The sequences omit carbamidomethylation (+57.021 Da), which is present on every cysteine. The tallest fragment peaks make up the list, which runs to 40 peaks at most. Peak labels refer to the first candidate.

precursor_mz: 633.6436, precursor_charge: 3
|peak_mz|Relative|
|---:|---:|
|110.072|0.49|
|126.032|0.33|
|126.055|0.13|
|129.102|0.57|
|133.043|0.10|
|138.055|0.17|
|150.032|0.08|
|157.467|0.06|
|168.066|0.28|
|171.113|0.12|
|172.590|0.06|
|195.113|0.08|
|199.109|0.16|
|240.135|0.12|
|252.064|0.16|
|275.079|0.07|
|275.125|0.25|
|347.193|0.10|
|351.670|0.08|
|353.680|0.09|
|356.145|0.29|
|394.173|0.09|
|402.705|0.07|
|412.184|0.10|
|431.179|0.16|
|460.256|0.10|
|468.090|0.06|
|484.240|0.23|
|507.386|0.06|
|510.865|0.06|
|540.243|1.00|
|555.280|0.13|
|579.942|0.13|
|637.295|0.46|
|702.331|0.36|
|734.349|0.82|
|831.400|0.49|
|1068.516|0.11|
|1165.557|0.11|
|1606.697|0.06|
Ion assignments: y3 at 484.24; y4 at 555.28; y5 at 702.33; y5++ at 351.67; y9 at 1165.56; b7 at 734.35
Best candidate: NYLQGSAKFTSFAT(+79.97)KR (confidence 50%) or NSQGPRSNQVASFVIS(+79.97)K (confidence 10%)
The evidence is split between these peptides.
Measured neutral mass: 1897.909 Da

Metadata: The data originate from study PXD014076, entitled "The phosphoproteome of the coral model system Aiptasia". The material is from Exaiptasia diaphana. Sample details: material: whole anemones; extract: TiO2 phosphopeptide enrichment after high pH fractionation. Proteins were cut into peptides with trypsin. Processing: isotope clusters collapsed and converted to charge 1; other peaks left as measured.